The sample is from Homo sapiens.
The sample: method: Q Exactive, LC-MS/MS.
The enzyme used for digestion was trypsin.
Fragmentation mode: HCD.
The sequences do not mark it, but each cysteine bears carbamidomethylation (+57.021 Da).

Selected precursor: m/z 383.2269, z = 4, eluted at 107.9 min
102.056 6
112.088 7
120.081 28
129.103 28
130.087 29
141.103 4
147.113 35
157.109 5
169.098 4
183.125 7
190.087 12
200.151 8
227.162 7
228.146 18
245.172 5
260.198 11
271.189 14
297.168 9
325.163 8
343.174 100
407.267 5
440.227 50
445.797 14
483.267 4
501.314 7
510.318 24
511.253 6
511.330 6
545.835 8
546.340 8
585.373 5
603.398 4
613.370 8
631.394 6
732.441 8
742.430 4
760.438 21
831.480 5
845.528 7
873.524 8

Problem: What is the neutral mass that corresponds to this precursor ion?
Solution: Neutral mass = 4 × (m/z − 1.00728) = 1528.878 Da.

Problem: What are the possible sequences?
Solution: RADPAELRTIFLK - almost certain

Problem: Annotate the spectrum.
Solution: 343.174 b3, 440.227 b4, 147.113 y1, 130.087 y1-NH3, 129.103 y1-H2O, 120.081 F immonium, 510.318 y8 2+, 228.146 b2, 445.797 y7 2+, 260.198 y2, 200.151 a2, 325.163 b3-H2O, 546.340 y9 2+ M+1, 545.835 y9 2+, 112.088 R-NH3 immonium, 501.314 y8-H2O 2+, 102.056 E immonium, 407.267 y3, 141.103 PA-CO internal, 169.098 PA internal

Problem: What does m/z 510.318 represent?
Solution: m/z 510.318 is labelled y8 2+, which refers to the last 8 residues (ELRTIFLK), charge 2+.

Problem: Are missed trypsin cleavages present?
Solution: After R1 and R8; 2 in total.

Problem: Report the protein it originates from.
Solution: Electrogenic aspartate/glutamate antiporter SLC25A13, mitochondrial (SLC25A13, Q9UJS0), residues 11 to 23.